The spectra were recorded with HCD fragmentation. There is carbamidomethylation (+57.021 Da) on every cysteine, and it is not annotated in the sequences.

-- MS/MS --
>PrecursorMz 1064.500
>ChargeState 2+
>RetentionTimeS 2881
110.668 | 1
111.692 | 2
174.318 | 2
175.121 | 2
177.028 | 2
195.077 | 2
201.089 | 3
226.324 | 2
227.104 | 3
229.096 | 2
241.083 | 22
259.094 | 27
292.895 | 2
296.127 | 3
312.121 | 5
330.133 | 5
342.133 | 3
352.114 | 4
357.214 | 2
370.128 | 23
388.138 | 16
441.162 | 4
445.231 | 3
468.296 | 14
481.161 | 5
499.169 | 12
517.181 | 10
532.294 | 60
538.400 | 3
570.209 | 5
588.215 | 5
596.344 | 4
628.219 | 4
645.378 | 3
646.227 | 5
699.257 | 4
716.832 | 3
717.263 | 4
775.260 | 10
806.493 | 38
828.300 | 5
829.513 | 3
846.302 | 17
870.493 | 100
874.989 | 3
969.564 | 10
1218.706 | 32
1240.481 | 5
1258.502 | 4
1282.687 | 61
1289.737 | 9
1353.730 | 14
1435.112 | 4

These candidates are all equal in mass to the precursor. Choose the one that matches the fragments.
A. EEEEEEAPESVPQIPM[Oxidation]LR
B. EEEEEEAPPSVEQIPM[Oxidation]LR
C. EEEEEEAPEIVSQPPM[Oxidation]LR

Choose A, EEEEEEAPESVPQIPM[Oxidation]LR.

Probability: 99%
Assigned peaks: 175.121 -> y1; 532.294 -> y4; 645.378 -> y5; 870.493 -> y7; 969.564 -> y8; 1282.687 -> y11; 1353.730 -> y12; 259.094 -> b2; 388.138 -> b3; 517.181 -> b4; 646.227 -> b5; 775.260 -> b6; 846.302 -> b7; 1258.502 -> b11; 468.296 -> y4-CH4SO; 806.493 -> y7-CH4SO; 1289.737 -> y12-CH4SO; 241.083 -> b2-H2O; 370.128 -> b3-H2O; 499.169 -> b4-H2O; 628.219 -> b5-H2O; 828.300 -> b7-H2O; 1240.481 -> b11-H2O; 201.089 -> EA internal; 227.104 -> PE internal; 312.121 -> EEA-H2O internal; 330.133 -> EEA internal